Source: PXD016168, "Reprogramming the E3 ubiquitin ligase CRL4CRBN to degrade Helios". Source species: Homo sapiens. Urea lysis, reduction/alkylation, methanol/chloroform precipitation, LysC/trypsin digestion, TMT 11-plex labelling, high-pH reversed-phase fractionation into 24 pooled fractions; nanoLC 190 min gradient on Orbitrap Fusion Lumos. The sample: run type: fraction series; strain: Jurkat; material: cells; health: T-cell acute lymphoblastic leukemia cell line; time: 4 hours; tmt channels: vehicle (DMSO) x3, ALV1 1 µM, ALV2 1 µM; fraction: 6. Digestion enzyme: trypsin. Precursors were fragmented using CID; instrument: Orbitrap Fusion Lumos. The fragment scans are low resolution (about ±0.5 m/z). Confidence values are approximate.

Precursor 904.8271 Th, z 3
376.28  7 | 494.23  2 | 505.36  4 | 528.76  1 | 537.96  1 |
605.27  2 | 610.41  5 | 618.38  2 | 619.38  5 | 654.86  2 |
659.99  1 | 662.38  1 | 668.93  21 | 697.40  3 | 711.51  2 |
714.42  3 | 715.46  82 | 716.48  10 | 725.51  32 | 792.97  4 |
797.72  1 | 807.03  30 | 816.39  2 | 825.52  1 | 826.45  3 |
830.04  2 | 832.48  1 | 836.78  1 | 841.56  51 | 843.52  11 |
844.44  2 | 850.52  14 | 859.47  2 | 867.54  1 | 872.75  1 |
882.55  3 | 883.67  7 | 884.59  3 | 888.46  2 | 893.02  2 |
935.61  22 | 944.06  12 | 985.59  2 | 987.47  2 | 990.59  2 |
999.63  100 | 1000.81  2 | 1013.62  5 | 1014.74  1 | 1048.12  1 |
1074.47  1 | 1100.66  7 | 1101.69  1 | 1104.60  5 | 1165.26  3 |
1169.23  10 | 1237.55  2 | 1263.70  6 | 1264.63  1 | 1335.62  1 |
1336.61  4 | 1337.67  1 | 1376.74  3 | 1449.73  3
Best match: (+229.16)-YTDHLQSYVIYSLGQPLEK(+229.16) (confident)
Mods: a TMT 6/10/11-plex tag on the N-terminus and a TMT 6/10/11-plex tag on K19
Molecular formula: C120[13C]8H196N26[15N]2O36
Calculated monoisotopic mass: 2711.4576 Da
Precursor mass error: +0.7 ppm
Bonds covered: 9 of 18
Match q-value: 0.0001
Protein: Exocyst complex component 1 (EXOC1, Q9NV70)
Location: 759-777
Taxon: Homo sapiens
Explained peaks: 376.28 (y1), 505.36 (y2), 715.46 (y4), 843.52 (y5), 1013.62 (y7), 1100.66 (y8), 1263.70 (y9), 1376.74 (y10), 1237.55 (b8), 619.38 (b8^2), 1336.61 (b9), 668.93 (b9^2), 1449.73 (b10), 725.51 (b10^2), 807.03 (b11^2), 850.52 (b12^2), 935.61 (b14^2), 999.63 (b15^2), 1104.60 (b17^2), 1169.23 (b18^2), 697.40 (y4-H2O), 826.45 (y5-NH3), 882.55 (y6-H2O), 841.56 (b12-H2O^2), 990.59 (b15-H2O^2), 716.48 (y4 M+1), 844.44 (y5 M+1), 1014.74 (y7 M+1), 1101.69 (y8 M+1), 1264.63 (y9 M+1), 1337.67 (b9 M+1)